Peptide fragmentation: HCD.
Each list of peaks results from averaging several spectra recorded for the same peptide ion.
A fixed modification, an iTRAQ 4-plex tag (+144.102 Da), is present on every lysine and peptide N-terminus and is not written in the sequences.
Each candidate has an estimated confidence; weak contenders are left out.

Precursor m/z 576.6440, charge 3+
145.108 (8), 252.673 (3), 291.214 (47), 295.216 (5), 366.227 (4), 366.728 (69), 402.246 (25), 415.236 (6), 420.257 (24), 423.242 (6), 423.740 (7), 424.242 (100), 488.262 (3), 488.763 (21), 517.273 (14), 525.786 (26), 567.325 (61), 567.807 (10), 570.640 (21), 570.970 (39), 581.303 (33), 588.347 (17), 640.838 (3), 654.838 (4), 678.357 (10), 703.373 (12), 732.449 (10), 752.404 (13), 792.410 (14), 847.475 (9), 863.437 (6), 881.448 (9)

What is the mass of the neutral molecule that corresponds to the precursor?
Subtract 1.00728 from the m/z and multiply the result by 3: 1726.910 Da.

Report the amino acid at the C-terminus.
The residue is lysine (K).

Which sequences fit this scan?
SKIDDEGQFEK (prob. 99%)

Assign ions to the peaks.
145.108 whole tag
252.673 b2²⁺
291.214 y1
366.728 b4²⁺
402.246 y2-H2O
415.236 b5-H2O²⁺
420.257 y2
424.242 b5²⁺
488.763 b6²⁺
517.273 b7²⁺
567.325 y3
570.640 prec-H2O³⁺
570.970 prec-NH3³⁺
581.303 b8²⁺
654.838 b9²⁺
678.357 y4-NH3
732.449 b4
752.404 y5
847.475 b5
863.437 y6-H2O
881.448 y6